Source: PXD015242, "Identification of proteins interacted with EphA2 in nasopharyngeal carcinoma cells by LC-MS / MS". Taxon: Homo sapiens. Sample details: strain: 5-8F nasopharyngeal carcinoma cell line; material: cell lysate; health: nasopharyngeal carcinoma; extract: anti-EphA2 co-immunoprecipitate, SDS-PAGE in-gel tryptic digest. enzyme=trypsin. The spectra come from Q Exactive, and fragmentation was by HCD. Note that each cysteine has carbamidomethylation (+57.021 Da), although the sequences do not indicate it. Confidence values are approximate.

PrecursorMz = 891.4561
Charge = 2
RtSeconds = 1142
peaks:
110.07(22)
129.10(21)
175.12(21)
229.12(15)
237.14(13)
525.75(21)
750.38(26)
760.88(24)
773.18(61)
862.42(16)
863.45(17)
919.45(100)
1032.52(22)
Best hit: DLIEAAHLGPGGTHHTR, probability 90%
PTMs: none | Molecular formula: C76H120N26O24 | Calculated monoisotopic mass: 1780.8969 Da | Mass error: +0.4 ppm | Intensity explained: 63% | Backbone bonds with an ion: 5 of 16 | Source protein: Zinc finger and BTB domain-containing protein 11 (ZBTB11, O95625) | Protein positions: 73-89 | Taxon: Homo sapiens
Labelled peaks:
175.12: y(1)
862.42: y(8)
919.45: y(9)
1032.52: y(10)
229.12: b(2)
750.38: b(7)
863.45: b(8)
110.07: Imm-H